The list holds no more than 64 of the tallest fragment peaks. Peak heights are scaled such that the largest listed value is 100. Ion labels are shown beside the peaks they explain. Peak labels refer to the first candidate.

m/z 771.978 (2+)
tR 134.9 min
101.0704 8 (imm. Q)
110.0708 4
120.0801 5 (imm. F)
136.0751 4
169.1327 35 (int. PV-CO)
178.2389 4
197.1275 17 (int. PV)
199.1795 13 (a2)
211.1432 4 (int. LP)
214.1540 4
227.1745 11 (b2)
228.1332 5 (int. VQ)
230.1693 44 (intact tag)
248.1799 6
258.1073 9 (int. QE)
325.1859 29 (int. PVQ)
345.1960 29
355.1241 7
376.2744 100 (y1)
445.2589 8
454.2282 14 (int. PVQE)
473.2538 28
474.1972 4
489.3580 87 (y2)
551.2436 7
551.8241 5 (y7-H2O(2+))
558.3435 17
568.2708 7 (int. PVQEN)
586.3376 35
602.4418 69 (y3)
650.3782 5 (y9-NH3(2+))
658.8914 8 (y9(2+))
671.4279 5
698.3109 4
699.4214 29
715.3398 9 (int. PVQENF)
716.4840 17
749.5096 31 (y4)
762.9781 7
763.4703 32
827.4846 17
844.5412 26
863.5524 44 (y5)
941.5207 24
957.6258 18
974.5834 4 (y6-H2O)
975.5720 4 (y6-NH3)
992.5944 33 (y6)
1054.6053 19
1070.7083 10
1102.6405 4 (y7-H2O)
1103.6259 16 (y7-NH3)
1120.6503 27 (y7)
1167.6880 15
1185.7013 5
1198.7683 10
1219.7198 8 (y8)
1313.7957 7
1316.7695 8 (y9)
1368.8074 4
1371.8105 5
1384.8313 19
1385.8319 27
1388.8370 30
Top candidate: LLPVQENFLLK[+229.1629]
Conf.: very high, 99%
Next best: none
Mods: a TMT 6/10/11-plex tag on K11
Formula: C71[13C]4H124N15[15N]O18
Theoretical neutral mass: 1541.9384 Da
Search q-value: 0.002
Observed mass: 1541.941 Da
Probably mixed in: [+229.1629]-DQLIQNLLK[+229.1629] (2+), giving 473.2538 = b2, 586.3376 = b3, 699.4214 = b4, 716.4840 = y4, 827.4846 = b5, 844.5412 = y5, 941.5207 = b6, 957.6258 = y6, 1054.6053 = b7, 1070.7083 = y7, 1167.6880 = b8, 1198.7683 = y8

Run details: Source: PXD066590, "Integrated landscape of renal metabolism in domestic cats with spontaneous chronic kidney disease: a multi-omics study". Organism: Felis catus. Conditions of this sample: material: kidney cortex. Enzymatic digestion was performed using trypsin. MS/MS acquired on Orbitrap Fusion Lumos.